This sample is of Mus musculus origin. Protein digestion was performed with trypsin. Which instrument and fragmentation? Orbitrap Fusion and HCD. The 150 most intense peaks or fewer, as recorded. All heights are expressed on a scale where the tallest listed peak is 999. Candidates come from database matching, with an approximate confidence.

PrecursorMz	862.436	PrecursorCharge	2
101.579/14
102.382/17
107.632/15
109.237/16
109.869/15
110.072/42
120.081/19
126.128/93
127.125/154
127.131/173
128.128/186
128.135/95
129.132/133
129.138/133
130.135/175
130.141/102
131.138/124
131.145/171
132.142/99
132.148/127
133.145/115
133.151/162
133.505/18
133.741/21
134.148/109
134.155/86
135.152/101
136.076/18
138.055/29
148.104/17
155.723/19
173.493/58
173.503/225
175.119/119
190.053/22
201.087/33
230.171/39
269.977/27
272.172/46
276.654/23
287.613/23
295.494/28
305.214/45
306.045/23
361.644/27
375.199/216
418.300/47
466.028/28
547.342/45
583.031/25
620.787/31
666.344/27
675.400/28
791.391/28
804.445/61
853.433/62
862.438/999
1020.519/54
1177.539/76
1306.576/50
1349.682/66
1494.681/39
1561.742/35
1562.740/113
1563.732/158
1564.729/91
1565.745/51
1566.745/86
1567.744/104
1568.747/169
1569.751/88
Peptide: [TMTpro]-LEQEESLTDAER (firm, 99%)
Modified residues: a TMTpro tag on the N-terminus
Molecular formula: C65[13C]7H119N17[15N]2O29
Explained intensity: 69%
Source protein: Tight junction-associated protein 1 (Tjap1, Q9DCD5)
Protein's organism: Mus musculus
Fragment ions: 862.438 is precursor^2+, 375.199 is y3, 128.128 is reporter ion, 130.135 is reporter ion, 127.131 is reporter ion, 131.145 is reporter ion, 133.151 is reporter ion, 127.125 is reporter ion, 129.138 is reporter ion, 129.132 is reporter ion, 132.148 is reporter ion, 131.138 is reporter ion, 175.119 is y1, 133.145 is reporter ion, 134.148 is reporter ion, 130.141 is reporter ion, 135.152 is reporter ion, 132.142 is reporter ion, 128.135 is reporter ion, 126.128 is reporter ion, 134.155 is reporter ion, 1177.539 is y10, 1349.682 is b9, 853.433 is precursor-H2O^2+, 804.445 is b4, 1020.519 is b6, 1306.576 is y11, 418.300 is b1, 547.342 is b2, 305.214 is cleaved tag, 675.400 is b3, 791.391 is y7